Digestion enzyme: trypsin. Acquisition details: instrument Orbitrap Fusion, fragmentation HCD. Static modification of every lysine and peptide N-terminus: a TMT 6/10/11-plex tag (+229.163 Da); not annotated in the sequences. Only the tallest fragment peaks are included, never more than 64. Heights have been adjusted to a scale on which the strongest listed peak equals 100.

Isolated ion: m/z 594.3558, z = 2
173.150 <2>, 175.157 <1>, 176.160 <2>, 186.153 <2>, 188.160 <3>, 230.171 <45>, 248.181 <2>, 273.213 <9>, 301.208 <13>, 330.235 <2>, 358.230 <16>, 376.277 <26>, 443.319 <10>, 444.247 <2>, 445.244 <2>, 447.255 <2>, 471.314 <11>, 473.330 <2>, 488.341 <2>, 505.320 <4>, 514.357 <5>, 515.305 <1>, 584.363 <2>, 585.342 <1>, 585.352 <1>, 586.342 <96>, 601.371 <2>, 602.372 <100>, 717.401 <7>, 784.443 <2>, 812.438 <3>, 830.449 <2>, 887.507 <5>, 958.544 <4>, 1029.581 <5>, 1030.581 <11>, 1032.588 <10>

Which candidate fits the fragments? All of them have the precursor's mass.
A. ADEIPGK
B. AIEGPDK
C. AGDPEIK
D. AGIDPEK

Pick D, AGIDPEK. Tally of matched b and y ions: 5 for A, 5 for B, 6 for C and 10 for D.

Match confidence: 99%
Interpreted peaks: {"376.277": "y1", "505.320": "y2", "602.372": "y3", "717.401": "y4", "887.507": "y6", "301.208": "b1", "358.230": "b2", "471.314": "b3", "586.342": "b4", "812.438": "b6", "584.363": "y3-18", "585.342": "y3-17", "273.213": "a1", "330.235": "a2", "443.319": "a3", "784.443": "a6", "585.352": "precursor-18^2+", "230.171": "cleaved tag"}